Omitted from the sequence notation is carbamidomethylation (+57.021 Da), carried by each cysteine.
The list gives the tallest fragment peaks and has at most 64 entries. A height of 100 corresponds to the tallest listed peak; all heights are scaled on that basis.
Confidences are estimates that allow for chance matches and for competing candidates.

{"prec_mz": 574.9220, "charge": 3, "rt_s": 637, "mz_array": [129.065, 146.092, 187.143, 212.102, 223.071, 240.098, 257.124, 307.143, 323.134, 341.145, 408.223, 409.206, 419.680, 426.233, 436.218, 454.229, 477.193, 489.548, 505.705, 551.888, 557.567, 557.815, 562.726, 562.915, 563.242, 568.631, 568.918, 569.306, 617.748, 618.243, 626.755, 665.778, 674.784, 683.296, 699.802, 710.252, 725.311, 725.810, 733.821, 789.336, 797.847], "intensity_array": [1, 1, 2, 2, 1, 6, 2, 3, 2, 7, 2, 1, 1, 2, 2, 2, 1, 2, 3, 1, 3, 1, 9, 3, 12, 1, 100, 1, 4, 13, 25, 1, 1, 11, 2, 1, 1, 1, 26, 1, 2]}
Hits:
1) QQTIQNGDKCNECK (very strong, 99%)
Mods: only the fixed ones
Calculated mass: 1721.7461 Da
Mass error: -1.1 ppm
Share of listed intensity explained: 85%
Bonds covered: 10 of 13
Explained peaks: [(240.098, "b2-NH3"), (257.124, "b2"), (307.143, "y2"), (341.145, "b3-NH3"), (419.680, "y6^2+"), (454.229, "b4-NH3"), (477.193, "y7^2+"), (489.548, "y12^3+"), (505.705, "y8^2+"), (562.726, "y9^2+"), (568.918, "p-H2O^3+"), (617.748, "y10-H2O^2+"), (618.243, "y10-NH3^2+"), (626.755, "y10^2+"), (674.784, "y11-NH3^2+"), (683.296, "y11^2+"), (699.802, "b12-H2O^2+"), (710.252, "y5"), (725.311, "y12-NH3^2+"), (725.810, "y12-NH3^2+ isotope"), (733.821, "y12^2+"), (789.336, "y13-NH3^2+"), (797.847, "y13^2+")]

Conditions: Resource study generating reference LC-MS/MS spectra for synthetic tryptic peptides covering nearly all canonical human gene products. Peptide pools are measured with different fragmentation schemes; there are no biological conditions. Sample conditions: run type: standard. Fragmentation by HCD. Origin: chemical peptide synthesis.